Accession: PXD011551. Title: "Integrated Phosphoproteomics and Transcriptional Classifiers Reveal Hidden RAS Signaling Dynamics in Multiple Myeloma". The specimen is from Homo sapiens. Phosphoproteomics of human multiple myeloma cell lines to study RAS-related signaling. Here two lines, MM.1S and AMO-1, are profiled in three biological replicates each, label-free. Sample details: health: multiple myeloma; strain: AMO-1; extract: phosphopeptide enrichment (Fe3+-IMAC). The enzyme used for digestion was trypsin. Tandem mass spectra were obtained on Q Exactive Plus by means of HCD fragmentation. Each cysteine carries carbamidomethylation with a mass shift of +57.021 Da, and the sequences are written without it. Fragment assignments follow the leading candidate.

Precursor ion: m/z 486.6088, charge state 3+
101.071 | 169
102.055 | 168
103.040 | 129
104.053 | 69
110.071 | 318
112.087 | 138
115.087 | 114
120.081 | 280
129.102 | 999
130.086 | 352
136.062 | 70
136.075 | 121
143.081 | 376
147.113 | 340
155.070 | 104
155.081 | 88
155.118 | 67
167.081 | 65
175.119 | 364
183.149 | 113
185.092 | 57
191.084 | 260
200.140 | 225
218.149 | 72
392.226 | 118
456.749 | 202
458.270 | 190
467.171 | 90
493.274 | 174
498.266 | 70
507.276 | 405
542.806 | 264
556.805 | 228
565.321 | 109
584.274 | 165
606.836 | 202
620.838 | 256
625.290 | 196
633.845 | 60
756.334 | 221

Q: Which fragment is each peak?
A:
* 147.113 = y(1) +K
* 218.149 = y(2) +A
* 392.226 = b(6)^2
* 456.749 = b(7)^2 +E
* 507.276 = b(8)^2 +T
* 556.805 = b(9)^2 +V
* 620.838 = b(10)^2 +Q
* 129.102 = y(1)-H2O
* 130.086 = y(1)-NH3
* 200.140 = y(2)-H2O
* 498.266 = b(8)-H2O^2
* 101.071 = imm(Q)
* 102.055 = imm(E)
* 112.087 = imm(R-NH3)

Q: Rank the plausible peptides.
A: RLDRLEETVQAK
Confidence in the match: near certain